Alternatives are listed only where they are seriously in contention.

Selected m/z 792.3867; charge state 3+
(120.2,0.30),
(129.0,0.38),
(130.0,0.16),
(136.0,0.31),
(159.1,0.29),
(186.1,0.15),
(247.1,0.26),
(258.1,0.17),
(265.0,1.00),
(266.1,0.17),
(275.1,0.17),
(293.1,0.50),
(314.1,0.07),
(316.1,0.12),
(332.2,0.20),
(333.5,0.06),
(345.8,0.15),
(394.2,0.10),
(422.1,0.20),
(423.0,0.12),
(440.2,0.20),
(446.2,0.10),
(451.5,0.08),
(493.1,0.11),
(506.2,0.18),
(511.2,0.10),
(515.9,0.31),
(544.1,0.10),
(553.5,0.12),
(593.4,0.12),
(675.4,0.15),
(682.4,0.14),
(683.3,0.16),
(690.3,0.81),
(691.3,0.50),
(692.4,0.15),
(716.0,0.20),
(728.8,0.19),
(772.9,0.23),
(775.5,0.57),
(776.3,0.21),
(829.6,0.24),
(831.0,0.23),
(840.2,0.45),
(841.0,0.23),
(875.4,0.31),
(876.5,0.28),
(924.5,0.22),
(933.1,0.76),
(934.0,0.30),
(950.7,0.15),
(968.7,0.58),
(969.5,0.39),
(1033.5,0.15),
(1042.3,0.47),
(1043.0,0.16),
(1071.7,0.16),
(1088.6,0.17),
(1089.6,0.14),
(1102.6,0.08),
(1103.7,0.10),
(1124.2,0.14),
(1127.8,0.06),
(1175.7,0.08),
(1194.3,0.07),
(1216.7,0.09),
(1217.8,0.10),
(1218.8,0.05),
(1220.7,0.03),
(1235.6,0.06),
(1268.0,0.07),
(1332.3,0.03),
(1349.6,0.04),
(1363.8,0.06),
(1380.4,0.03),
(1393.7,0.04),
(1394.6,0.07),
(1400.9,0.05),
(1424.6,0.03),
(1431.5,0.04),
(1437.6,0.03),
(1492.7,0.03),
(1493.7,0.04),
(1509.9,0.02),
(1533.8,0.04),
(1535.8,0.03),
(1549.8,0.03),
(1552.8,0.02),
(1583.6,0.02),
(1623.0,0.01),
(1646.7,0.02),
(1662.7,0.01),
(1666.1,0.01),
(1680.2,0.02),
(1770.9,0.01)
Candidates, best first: {"EYFAWEGEFKNVGKPFNQGK": 0.99}
Modified residues: none
Error: +0.0 ppm
Bond coverage: 14 of 19
Precursor neutral mass: 2374.138 Da
Residues the ladder does not order: E1-Y2, N11-V12, G13-K14, Q18-K20
Interpreted peaks: 120.2 = immonium F | 129.0 = y1-H2O | 136.0 = immonium Y | 159.1 = immonium W | 186.1 = y2-H2O | 265.0 = a2 | 275.1 = b2-H2O | 293.1 = b2 | 314.1 = y3-H2O | 332.2 = y3 | 345.8 = y6(2+) | 422.1 = b3-H2O | 440.2 = b3 | 446.2 = y4 | 493.1 = b4-H2O | 511.2 = b4 | 593.4 = y5 | 682.4 = y12(2+) or b17(3+) | 690.3 = y6 | 775.5 = y14(2+) | 831.0 = y15-H2O(2+) | 840.2 = y15(2+) | 875.4 = y8 | 933.1 = y16(2+) | 968.7 = y17(2+) | 1042.3 = y18(2+) | 1088.6 = y10 | 1089.6 = y10 M+1 | 1216.7 = y11 | 1363.8 = y12 | 1492.7 = y13 | 1549.8 = y14

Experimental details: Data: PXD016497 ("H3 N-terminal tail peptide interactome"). Sample from Xenopus laevis. Recorded for this sample: material: egg extract; extract: biotinylated H3.3 N-terminal tail peptide pull-down, streptavidin beads. Digestion was done with trypsin. Mass spectrometer: Orbitrap Fusion. Fragmentation method: HCD. Fragment m/z values are accurate only to about 0.5.